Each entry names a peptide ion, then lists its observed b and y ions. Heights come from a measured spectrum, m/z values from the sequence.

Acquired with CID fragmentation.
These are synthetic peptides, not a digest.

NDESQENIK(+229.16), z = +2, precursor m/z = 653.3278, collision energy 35
<peaks>
peak 230.077 I=60 [b2]
peak 359.120 I=60 [b3]
peak 376.276 I=550 [y1]
peak 446.152 I=50 [b4]
peak 474.272 I=20 [y6(2+)]
peak 489.360 I=130 [y2]
peak 538.793 I=100 [y7(2+)]
peak 574.210 I=100 [b5]
peak 596.306 I=40 [y8(2+)]
peak 603.403 I=1000 [y3]
peak 703.253 I=120 [b6]
peak 732.445 I=160 [y4]
peak 817.296 I=50 [b7]
peak 860.504 I=80 [y5]
peak 930.380 I=240 [b8]
peak 947.536 I=140 [y6]
peak 1076.578 I=20 [y7]
</peaks>

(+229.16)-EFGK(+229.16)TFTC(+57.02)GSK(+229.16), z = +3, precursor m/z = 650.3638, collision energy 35
<peaks>
peak 359.213 I=226 [b1]
peak 376.276 I=129 [y1]
peak 460.784 I=194 [b4(2+)]
peak 463.308 I=97 [y2]
peak 506.281 I=129 [b2]
peak 511.308 I=290 [b5(2+)]
peak 520.329 I=290 [y3]
peak 563.303 I=65 [b3]
peak 584.842 I=645 [b6(2+)]
peak 635.366 I=1000 [b7(2+)]
peak 680.360 I=290 [y4]
peak 693.894 I=129 [y8(2+)]
peak 715.381 I=194 [b8(2+)]
peak 722.405 I=194 [y9(2+)]
peak 743.892 I=65 [b9(2+)]
peak 781.408 I=387 [y5]
peak 787.408 I=129 [b10(2+)]
peak 795.939 I=968 [y10(2+)]
peak 928.476 I=129 [y6]
peak 1029.524 I=65 [y7]
</peaks>

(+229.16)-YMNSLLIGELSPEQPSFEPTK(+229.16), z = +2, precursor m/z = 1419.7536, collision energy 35
<peaks>
peak 477.323 I=20 [y2]
peak 524.274 I=50 [b2]
peak 574.376 I=650 [y3]
peak 638.317 I=120 [b3]
peak 703.419 I=130 [y4]
peak 725.349 I=260 [b4]
peak 794.925 I=10 [y12(2+)]
peak 838.433 I=560 [b5]
peak 850.487 I=80 [y5]
peak 937.519 I=40 [y6]
peak 951.517 I=1000 [b6]
peak 1034.572 I=930 [y7]
peak 1064.601 I=900 [b7]
peak 1121.623 I=180 [b8]
peak 1162.631 I=110 [y8]
peak 1223.641 I=30 [y20(2+)]
peak 1250.665 I=520 [b9]
peak 1291.673 I=40 [y9]
peak 1363.749 I=460 [b10]
peak 1388.726 I=770 [y10]
peak 1450.781 I=450 [b11]
peak 1475.758 I=350 [y11]
peak 1588.842 I=180 [y12]
peak 1676.877 I=110 [b13]
peak 1717.885 I=50 [y13]
peak 1774.906 I=450 [y14]
peak 1804.935 I=230 [b14]
peak 1887.990 I=120 [y15]
peak 1989.020 I=20 [b16]
</peaks>

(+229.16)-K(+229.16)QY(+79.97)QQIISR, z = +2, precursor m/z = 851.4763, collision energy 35
<peaks>
peak 244.663 I=20 [y4(2+)]
peak 262.151 I=140 [y2]
peak 372.722 I=20 [y6(2+)]
peak 375.235 I=220 [y3]
peak 488.319 I=310 [y4]
peak 543.791 I=60 [b4(2+)]
peak 558.266 I=20 [y8(2+)]
peak 587.428 I=830 [b1]
peak 607.820 I=460 [b5(2+)]
peak 616.378 I=300 [y5]
peak 664.362 I=720 [b6(2+)]
peak 715.487 I=620 [b2]
peak 720.904 I=1000 [b7(2+)]
peak 744.436 I=360 [y6]
peak 764.420 I=640 [b8(2+)]
peak 958.516 I=150 [b3]
peak 987.466 I=230 [y7]
peak 1086.575 I=200 [b4]
peak 1115.525 I=170 [y8]
peak 1214.634 I=320 [b5]
peak 1327.718 I=490 [b6]
peak 1440.802 I=580 [b7]
peak 1527.834 I=190 [b8]
</peaks>

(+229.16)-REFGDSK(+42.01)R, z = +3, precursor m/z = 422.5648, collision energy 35
<peaks>
peak 173.116 I=160 [y2(2+)]
peak 175.119 I=510 [y1]
peak 193.639 I=120 [b1(2+)]
peak 216.632 I=40 [y3(2+)]
peak 258.161 I=270 [b2(2+)]
peak 274.145 I=40 [y4(2+)]
peak 302.656 I=20 [y5(2+)]
peak 331.695 I=150 [b3(2+)]
peak 345.224 I=390 [y2]
peak 360.206 I=150 [b4(2+)]
peak 376.190 I=730 [y6(2+)]
peak 386.271 I=210 [b1]
peak 417.719 I=1000 [b5(2+)]
peak 432.257 I=930 [y3]
peak 440.712 I=60 [y7(2+)]
peak 461.235 I=300 [b6(2+)]
peak 515.314 I=100 [b2]
peak 546.288 I=830 [b7(2+)]
peak 547.283 I=480 [y4]
peak 604.305 I=390 [y5]
peak 719.404 I=20 [b4]
peak 751.373 I=110 [y6]
peak 834.431 I=20 [b5]
peak 880.416 I=10 [y7]
peak 921.463 I=20 [b6]
</peaks>

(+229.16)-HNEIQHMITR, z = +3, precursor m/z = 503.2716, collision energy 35
<peaks>
peak 175.119 I=177 [y1]
peak 241.140 I=118 [b2(2+)]
peak 276.167 I=74 [y2]
peak 305.661 I=1000 [b3(2+)]
peak 329.179 I=603 [y5(2+)]
peak 362.203 I=412 [b4(2+)]
peak 367.229 I=235 [b1]
peak 389.251 I=456 [y3]
peak 393.208 I=59 [y6(2+)]
peak 426.232 I=574 [b5(2+)]
peak 449.750 I=412 [y7(2+)]
peak 481.272 I=647 [b2]
peak 494.762 I=691 [b6(2+)]
peak 514.271 I=44 [y8(2+)]
peak 520.291 I=735 [y4]
peak 560.282 I=338 [b7(2+)]
peak 571.293 I=74 [y9(2+)]
peak 610.315 I=691 [b3]
peak 616.824 I=132 [b8(2+)]
peak 657.350 I=985 [y5]
peak 667.348 I=265 [b9(2+)]
peak 723.399 I=397 [b4]
peak 785.409 I=515 [y6]
peak 851.457 I=456 [b5]
peak 898.493 I=44 [y7]
</peaks>

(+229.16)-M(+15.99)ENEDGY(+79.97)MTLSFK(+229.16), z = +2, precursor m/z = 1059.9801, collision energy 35
<peaks>
peak 376.276 I=310 [y1]
peak 377.206 I=80 [b1]
peak 478.278 I=10 [y6(2+)]
peak 506.248 I=80 [b2]
peak 523.344 I=200 [y2]
peak 599.793 I=20 [y7(2+)]
peak 610.376 I=420 [y3]
peak 620.291 I=40 [b3]
peak 628.303 I=20 [y8(2+)]
peak 685.817 I=160 [y9(2+)]
peak 723.460 I=110 [y4]
peak 749.334 I=110 [b4]
peak 750.338 I=60 [y10(2+)]
peak 807.360 I=50 [y11(2+)]
peak 824.508 I=150 [y5]
peak 864.361 I=660 [b5]
peak 871.881 I=390 [y12(2+)]
peak 921.382 I=60 [b6]
peak 955.548 I=210 [y6]
peak 1164.412 I=60 [b7]
peak 1198.578 I=30 [y7]
peak 1255.599 I=1000 [y8]
peak 1295.452 I=30 [b8]
peak 1370.626 I=150 [y9]
peak 1396.500 I=10 [b9]
peak 1499.669 I=30 [y10]
peak 1509.584 I=80 [b10]
peak 1596.616 I=20 [b11]
peak 1613.712 I=100 [y11]
peak 1742.755 I=30 [y12]
peak 1743.684 I=40 [b12]
</peaks>

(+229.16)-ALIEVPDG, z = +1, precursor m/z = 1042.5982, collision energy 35
<peaks>
peak 301.207 I=30 [b1]
peak 414.291 I=160 [b2]
peak 527.375 I=230 [b3]
peak 656.418 I=950 [b4]
peak 755.486 I=1000 [b5]
peak 852.539 I=20 [b6]
peak 967.566 I=340 [b7]
</peaks>

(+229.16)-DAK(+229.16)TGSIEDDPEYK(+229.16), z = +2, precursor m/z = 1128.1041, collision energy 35
<peaks>
peak 376.276 I=30 [y1]
peak 539.339 I=120 [y2]
peak 668.382 I=10 [y3]
peak 688.377 I=10 [b9(2+)]
peak 745.891 I=30 [b10(2+)]
peak 765.434 I=1000 [y4]
peak 773.492 I=40 [b3]
peak 858.938 I=20 [b12(2+)]
peak 874.540 I=20 [b4]
peak 880.461 I=150 [y5]
peak 920.491 I=10 [y12(2+)]
peak 931.561 I=10 [b5]
peak 956.009 I=330 [y13(2+)]
peak 995.488 I=20 [y6]
peak 1018.593 I=20 [b6]
peak 1131.677 I=10 [b7]
peak 1260.720 I=40 [b8]
peak 1375.747 I=210 [b9]
peak 1381.668 I=20 [y10]
peak 1482.716 I=20 [y11]
peak 1490.774 I=660 [b10]
peak 1716.869 I=20 [b12]
peak 1879.933 I=10 [b13]
</peaks>

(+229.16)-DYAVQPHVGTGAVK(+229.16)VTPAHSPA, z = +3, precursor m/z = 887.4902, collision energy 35
<peaks>
peak 345.197 I=111 [b1]
peak 411.199 I=22 [y4]
peak 508.260 I=67 [b2]
peak 520.772 I=378 [b7(2+)]
peak 570.306 I=222 [b8(2+)]
peak 579.298 I=267 [b3]
peak 598.817 I=89 [b9(2+)]
peak 618.369 I=22 [y10(2+)]
peak 649.341 I=67 [b10(2+)]
peak 653.888 I=111 [y11(2+)]
peak 677.851 I=67 [b11(2+)]
peak 678.366 I=222 [b4]
peak 680.336 I=133 [y7]
peak 682.398 I=44 [y12(2+)]
peak 713.370 I=178 [b12(2+)]
peak 732.922 I=44 [y13(2+)]
peak 761.433 I=133 [y14(2+)]
peak 762.904 I=156 [b13(2+)]
peak 779.405 I=133 [y8]
peak 806.425 I=734 [b5]
peak 810.967 I=244 [y15(2+)]
peak 903.477 I=22 [b6]
peak 928.023 I=200 [y17(2+)]
peak 941.533 I=400 [b14(2+)]
peak 991.067 I=489 [b15(2+)]
peak 992.052 I=133 [y18(2+)]
peak 1040.536 I=156 [b7]
peak 1041.591 I=1000 [b16(2+)]
peak 1077.105 I=44 [y20(2+)]
peak 1090.117 I=22 [b17(2+)]
peak 1125.636 I=511 [b18(2+)]
peak 1136.662 I=111 [y9]
peak 1139.605 I=89 [b8]
peak 1158.637 I=133 [y21(2+)]
peak 1194.165 I=111 [b19(2+)]
peak 1235.731 I=67 [y10]
peak 1237.681 I=89 [b20(2+)]
peak 1306.768 I=133 [y11]
peak 1363.790 I=44 [y12]
peak 1464.837 I=22 [y13]
peak 1521.859 I=89 [y14]
peak 1620.927 I=44 [y15]
</peaks>

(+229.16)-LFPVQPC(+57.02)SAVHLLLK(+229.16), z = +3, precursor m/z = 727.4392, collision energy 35
<peaks>
peak 301.726 I=54 [y3(2+)]
peak 343.254 I=135 [b1]
peak 376.276 I=567 [y1]
peak 426.797 I=189 [y5(2+)]
peak 476.331 I=108 [y6(2+)]
peak 489.360 I=541 [y2]
peak 490.323 I=514 [b2]
peak 511.850 I=54 [y7(2+)]
peak 555.366 I=81 [y8(2+)]
peak 587.375 I=81 [b3]
peak 602.444 I=811 [y3]
peak 635.381 I=27 [y9(2+)]
peak 683.908 I=757 [y10(2+)]
peak 686.444 I=703 [b4]
peak 715.528 I=1000 [y4]
peak 733.395 I=406 [b11(2+)]
peak 747.937 I=27 [y11(2+)]
peak 789.937 I=676 [b12(2+)]
peak 797.471 I=27 [y12(2+)]
peak 814.502 I=946 [b5]
peak 845.997 I=216 [y13(2+)]
peak 846.479 I=378 [b13(2+)]
peak 852.587 I=595 [y5]
peak 903.021 I=324 [b14(2+)]
peak 911.555 I=54 [b6]
peak 919.532 I=189 [y14(2+)]
peak 951.655 I=162 [y6]
peak 1022.692 I=108 [y7]
peak 1071.586 I=54 [b7]
peak 1158.618 I=27 [b8]
peak 1229.655 I=81 [b9]
peak 1328.723 I=216 [b10]
peak 1366.808 I=108 [y10]
</peaks>

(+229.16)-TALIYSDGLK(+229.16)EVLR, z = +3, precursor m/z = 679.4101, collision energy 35
<peaks>
peak 288.203 I=10 [y2]
peak 331.218 I=40 [b1]
peak 387.271 I=70 [y3]
peak 402.255 I=50 [b2]
peak 437.290 I=10 [y5(2+)]
peak 493.832 I=10 [y6(2+)]
peak 515.339 I=140 [b3]
peak 516.314 I=60 [y4]
peak 522.342 I=1000 [y7(2+)]
peak 579.856 I=20 [y8(2+)]
peak 623.372 I=30 [y9(2+)]
peak 628.423 I=170 [b4]
peak 704.904 I=70 [y10(2+)]
peak 761.446 I=120 [y11(2+)]
peak 791.486 I=60 [b5]
peak 817.988 I=80 [y12(2+)]
peak 825.479 I=260 [b11(2+)]
peak 853.506 I=130 [y13(2+)]
peak 873.572 I=20 [y5]
peak 875.014 I=160 [b12(2+)]
peak 878.518 I=30 [b6]
peak 931.556 I=250 [b13(2+)]
peak 993.545 I=420 [b7]
peak 1043.677 I=30 [y7]
peak 1050.567 I=20 [b8]
peak 1245.736 I=10 [y9]
peak 1408.800 I=10 [y10]
</peaks>

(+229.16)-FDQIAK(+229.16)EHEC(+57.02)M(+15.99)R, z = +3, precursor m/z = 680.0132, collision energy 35
<peaks>
peak 492.266 I=1000 [b2]
peak 645.877 I=1000 [b7(2+)]
peak 653.316 I=667 [y8(2+)]
peak 714.406 I=333 [b8(2+)]
peak 733.408 I=333 [b4]
peak 773.887 I=667 [y10(2+)]
peak 778.927 I=667 [b9(2+)]
</peaks>

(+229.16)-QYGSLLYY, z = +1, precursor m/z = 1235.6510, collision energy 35
<peaks>
peak 358.229 I=30 [b1]
peak 521.292 I=80 [b2]
peak 578.314 I=70 [b3]
peak 658.345 I=30 [y5]
peak 665.346 I=260 [b4]
peak 778.430 I=560 [b5]
peak 878.429 I=10 [y7]
peak 891.514 I=1000 [b6]
peak 1054.577 I=840 [b7]
</peaks>